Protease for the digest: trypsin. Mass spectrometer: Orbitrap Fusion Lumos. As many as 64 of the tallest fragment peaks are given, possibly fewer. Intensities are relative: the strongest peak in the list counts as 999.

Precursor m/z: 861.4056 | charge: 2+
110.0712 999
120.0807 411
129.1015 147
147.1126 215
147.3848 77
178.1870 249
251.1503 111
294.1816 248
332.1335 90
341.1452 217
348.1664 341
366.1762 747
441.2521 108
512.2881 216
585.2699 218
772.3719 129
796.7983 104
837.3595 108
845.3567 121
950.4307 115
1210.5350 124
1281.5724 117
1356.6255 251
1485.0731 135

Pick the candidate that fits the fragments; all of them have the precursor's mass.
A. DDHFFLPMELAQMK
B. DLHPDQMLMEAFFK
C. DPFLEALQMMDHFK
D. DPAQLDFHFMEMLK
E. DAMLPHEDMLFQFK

Selected: B, DLHPDQMLMEAFFK. Ion matches (b and y): 1 for A, 11 for B, 2 for C, 1 for D and 2 for E.

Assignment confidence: 0.99
Annotated peaks: {"110.07": "immonium H", "366.18": "b(3)", "120.08": "immonium F", "348.17": "b(3)-18", "1356.63": "y(11)", "294.18": "y(2)", "585.27": "internal PDQML", "341.15": "internal PDQ", "512.29": "y(4)", "147.11": "y(1)", "129.10": "y(1)-18", "772.37": "y(6)", "1210.54": "b(10)", "1281.57": "b(11)", "950.43": "b(8)", "251.15": "internal LH", "441.25": "y(3)", "837.36": "b(7)"}